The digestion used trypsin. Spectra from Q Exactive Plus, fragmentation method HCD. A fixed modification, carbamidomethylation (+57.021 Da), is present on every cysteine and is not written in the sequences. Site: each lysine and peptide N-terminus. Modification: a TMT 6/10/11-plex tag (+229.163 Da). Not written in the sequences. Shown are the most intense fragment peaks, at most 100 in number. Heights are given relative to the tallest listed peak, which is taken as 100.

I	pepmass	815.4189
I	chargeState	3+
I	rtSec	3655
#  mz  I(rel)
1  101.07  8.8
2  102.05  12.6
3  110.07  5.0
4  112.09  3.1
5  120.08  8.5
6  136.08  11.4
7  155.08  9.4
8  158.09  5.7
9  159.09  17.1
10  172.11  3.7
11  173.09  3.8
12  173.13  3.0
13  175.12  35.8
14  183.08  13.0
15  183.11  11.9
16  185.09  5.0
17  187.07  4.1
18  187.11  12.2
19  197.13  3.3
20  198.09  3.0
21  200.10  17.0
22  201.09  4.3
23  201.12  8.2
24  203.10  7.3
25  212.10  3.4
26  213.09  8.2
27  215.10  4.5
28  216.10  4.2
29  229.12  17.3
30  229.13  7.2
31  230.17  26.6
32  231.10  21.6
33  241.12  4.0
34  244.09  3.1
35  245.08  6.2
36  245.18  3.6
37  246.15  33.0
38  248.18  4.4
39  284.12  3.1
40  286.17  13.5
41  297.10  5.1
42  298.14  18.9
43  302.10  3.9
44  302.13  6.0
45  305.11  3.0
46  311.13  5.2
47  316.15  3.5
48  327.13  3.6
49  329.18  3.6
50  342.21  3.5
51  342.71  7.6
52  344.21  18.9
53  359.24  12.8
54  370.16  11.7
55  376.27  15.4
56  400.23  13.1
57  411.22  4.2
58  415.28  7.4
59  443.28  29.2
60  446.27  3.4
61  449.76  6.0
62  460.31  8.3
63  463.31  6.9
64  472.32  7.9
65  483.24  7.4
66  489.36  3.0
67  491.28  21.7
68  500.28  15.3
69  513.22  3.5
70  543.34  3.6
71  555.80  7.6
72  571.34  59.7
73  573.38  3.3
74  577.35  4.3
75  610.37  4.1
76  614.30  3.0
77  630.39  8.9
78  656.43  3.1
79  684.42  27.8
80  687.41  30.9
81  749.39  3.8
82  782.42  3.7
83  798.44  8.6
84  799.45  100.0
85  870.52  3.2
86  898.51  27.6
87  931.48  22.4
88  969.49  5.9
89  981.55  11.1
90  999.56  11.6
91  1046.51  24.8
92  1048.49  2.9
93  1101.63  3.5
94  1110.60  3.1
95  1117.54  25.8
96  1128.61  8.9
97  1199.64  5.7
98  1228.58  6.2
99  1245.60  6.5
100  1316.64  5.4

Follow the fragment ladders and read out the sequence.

From precursor m/z 815.4189 and charge 3+, the neutral mass comes to 2443.235 Da.

For the y series, read from the C-terminus and start from water plus a proton (19.018):
y1 175.12: +156.10 = R
y2 246.15: +71.03 = A
y3 359.24: +113.09 = L/I
y4 472.32: +113.08 = L/I
y6 630.39: +158.07 = possibly A + S, or G + T
y7 687.41: +57.02 = G
y9 931.48: +244.07 = possibly D + E, or M(+15.99) + P
y10 1046.51: +115.03 = D
y11 1117.54: +71.03 = A
y12 1245.60: +128.06 = Q
y13 1316.64: +71.04 = A
MH+ minus the last y ion: 1127.60 = unidentified residues

We read the b series from the N-terminus, starting from a proton (1.007):
b1 344.21: +343.20 = N with the terminal +229.16
b2 443.28: +99.07 = V
b3 571.34: +128.06 = Q
b4 684.42: +113.08 = L/I
b5 799.45: +115.03 = D
b6 898.51: +99.06 = V
b7 999.56: +101.05 = T
b8 1128.61: +129.05 = E
b9 1199.64: +71.03 = A

Sequence with mass gaps: NVQLDVTEAQAD[244.07 Da]G[158.07 Da]LLAR. I and L are not distinguished.

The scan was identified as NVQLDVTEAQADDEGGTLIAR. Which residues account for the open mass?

- DE: calculated 244.070, observed 244.07
- GT: calculated 158.069, observed 158.07
Calculated mass 2443.239 Da; observed 2443.235 Da.

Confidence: near certain
Annotation:
imm Q 101.07
imm E 102.05
imm R-NH3 112.09
y1-NH3 158.09
internal AQ-CO 172.11
internal EA-CO 173.09
internal VT-CO 173.13
y1 175.12
internal EA-H2O 183.08
internal VT-H2O 183.11
internal AD 187.07
internal DV-CO 187.11
internal GGT-H2O 198.09
internal AQ 200.10
internal EA 201.09
internal VT 201.12
internal TE-CO 203.10
internal TE-H2O 213.09
internal DV 215.10
internal GGT 216.10
internal LD 229.12
y2-NH3 229.13
tag ion 230.17
internal TE 231.10
internal EGG 244.09
internal DE 245.08
y2 246.15
internal TEA-H2O 284.12
internal DVT-H2O 298.14
internal ADD 302.10
internal TEA 302.13
internal DVT 316.15
internal GGTL 329.18
y3-NH3 342.21
b1 344.21
y3 359.24
a2 415.28
b2 443.28
y4 472.32
a3 543.34
b3 571.34
y12-H2O^2 614.30
y6 630.39
a4 656.43
b4 684.42
y7 687.41
b5-NH3 782.42
y8-H2O 798.44
b5 799.45
a6 870.52
b6 898.51
y9 931.48
b7-H2O 981.55
b7 999.56
y10 1046.51
b8-H2O 1110.60
y11 1117.54
b8 1128.61
b9 1199.64
y12-NH3 1228.58
y12 1245.60
y13 1316.64